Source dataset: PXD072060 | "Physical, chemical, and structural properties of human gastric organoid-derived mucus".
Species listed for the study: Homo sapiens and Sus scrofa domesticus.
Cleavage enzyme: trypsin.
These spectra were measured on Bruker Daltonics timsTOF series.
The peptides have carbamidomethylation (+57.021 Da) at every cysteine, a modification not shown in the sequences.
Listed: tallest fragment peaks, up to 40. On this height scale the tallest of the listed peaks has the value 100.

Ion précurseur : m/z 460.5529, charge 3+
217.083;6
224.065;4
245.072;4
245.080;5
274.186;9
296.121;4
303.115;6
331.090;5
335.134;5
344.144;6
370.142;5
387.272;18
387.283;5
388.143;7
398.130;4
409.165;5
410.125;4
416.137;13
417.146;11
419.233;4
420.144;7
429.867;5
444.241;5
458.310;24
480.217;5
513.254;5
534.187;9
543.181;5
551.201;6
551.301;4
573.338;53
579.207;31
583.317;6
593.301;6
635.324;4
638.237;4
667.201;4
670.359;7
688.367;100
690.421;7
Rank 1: DEGNYLDDALVR (0.99)
Modifications: none; Theoretical neutral mass: 1378.6365 Da; Error: +0.3 ppm; Share of listed intensity explained: 66%; Bonds covered: 8 of 11; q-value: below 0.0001
Explained peaks: y2 (274.186); y3 (387.272); y4 (458.310); y5 (573.338); y6 (688.367); b2 (245.080); b4 (416.137); b5 (579.207); y6-H2O (670.359); b4-H2O (398.130); a2 (217.083); int(GNY) (335.134); int(LDD) (344.144)